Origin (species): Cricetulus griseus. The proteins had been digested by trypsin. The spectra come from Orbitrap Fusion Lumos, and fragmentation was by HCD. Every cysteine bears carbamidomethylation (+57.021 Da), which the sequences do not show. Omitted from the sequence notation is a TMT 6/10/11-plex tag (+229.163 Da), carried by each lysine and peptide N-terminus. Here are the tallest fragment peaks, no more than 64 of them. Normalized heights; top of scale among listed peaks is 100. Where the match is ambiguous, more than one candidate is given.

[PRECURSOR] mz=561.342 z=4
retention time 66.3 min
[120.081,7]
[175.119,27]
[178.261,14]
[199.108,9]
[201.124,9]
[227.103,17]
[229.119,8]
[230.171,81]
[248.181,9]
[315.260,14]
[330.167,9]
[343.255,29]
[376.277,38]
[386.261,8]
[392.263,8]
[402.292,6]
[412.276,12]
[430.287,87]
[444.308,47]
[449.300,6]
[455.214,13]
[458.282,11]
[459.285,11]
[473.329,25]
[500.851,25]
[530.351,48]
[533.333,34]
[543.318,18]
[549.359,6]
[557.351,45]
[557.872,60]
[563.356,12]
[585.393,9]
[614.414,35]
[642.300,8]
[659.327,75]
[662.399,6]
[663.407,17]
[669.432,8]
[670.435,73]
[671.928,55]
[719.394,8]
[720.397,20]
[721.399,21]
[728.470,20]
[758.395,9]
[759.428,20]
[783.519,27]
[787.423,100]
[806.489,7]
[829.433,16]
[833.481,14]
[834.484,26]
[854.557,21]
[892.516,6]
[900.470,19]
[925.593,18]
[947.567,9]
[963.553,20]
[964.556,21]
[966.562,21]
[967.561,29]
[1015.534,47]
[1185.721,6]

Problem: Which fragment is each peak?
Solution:
- y1 +K, 376.28
- y2 +P, 473.33
- y3 +G, 530.35
- y4 2+ +K, 444.31
- y5 2+ +L, 500.85
- y6 2+ +N, 557.87
- y7 2+ +L, 614.41
- y8 2+ +D, 671.93
- y9 2+ +I, 728.47
- b1 +I, 343.26
- b2 +S, 430.29
- b5 +MPE, 787.42
- b7 +ID, 1015.53
- y6-NH3 2+, 549.36
- b2-H2O, 412.28
- b3-H2O, 543.32
- a1, 315.26
- a2, 402.29
- a3, 533.33
- a5, 759.43
- int. PE-CO, 199.11
- int. ID-CO, 201.12
- int. PE, 227.10
- int. ID, 229.12
- int. PEID, 455.21
- int. NLK, 585.39
- intact tag, 230.17

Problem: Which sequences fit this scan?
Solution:
1) ISMPEIDLNLKGPK, almost certain, 99%
Probably mixed in: LVDIIAAVPSHYR (3+), giving y1 175.12, b3 557.35, y5 659.33, b4 670.44, y6 758.40, b5 783.52, y7 829.43, b6 854.56, y8 900.47, b7 925.59